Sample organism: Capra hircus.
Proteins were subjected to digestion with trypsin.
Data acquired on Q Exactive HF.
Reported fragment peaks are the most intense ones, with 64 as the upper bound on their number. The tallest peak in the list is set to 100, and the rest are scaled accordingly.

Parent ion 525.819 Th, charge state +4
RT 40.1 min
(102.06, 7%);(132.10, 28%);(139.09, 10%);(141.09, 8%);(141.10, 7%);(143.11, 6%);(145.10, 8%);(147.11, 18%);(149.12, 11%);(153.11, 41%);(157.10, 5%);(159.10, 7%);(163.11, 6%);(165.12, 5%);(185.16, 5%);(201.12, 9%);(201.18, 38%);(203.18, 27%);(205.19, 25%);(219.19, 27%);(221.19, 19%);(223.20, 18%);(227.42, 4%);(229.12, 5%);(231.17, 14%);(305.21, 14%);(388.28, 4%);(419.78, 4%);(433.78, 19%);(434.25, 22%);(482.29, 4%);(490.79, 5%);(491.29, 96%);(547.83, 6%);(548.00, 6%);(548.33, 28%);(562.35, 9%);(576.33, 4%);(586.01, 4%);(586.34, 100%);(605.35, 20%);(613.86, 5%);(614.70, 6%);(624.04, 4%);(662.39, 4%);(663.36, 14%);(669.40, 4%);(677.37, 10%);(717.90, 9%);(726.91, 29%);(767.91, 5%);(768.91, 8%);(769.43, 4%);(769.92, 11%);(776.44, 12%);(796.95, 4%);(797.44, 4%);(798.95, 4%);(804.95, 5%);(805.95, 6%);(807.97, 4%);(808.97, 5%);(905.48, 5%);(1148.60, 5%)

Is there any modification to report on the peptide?
Yes - an iTRAQ 8-plex tag on the N-terminus, an iTRAQ 8-plex tag on K2 and an iTRAQ 8-plex tag on K6.

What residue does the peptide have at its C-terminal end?
L/I = leucine or isoleucine.

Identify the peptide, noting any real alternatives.
1) [iTRAQ8plex]-EK[iTRAQ8plex]DIDK[iTRAQ8plex]DLVI [0.99]

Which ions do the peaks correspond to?
102.06 -> E immonium; 132.10 -> y1+; 231.17 -> y2+; 305.21 -> whole tag; 433.78 -> b2++; 434.25 -> b1+; 482.29 -> b3-H2O++; 491.29 -> b3++; 547.83 -> b4++; 548.00 -> b6+++; 586.34 -> b7+++; 605.35 -> b5++; 624.04 -> b8+++; 663.36 -> int(DK[iTRAQ8plex]D); 776.44 -> int(K[iTRAQ8plex]DID)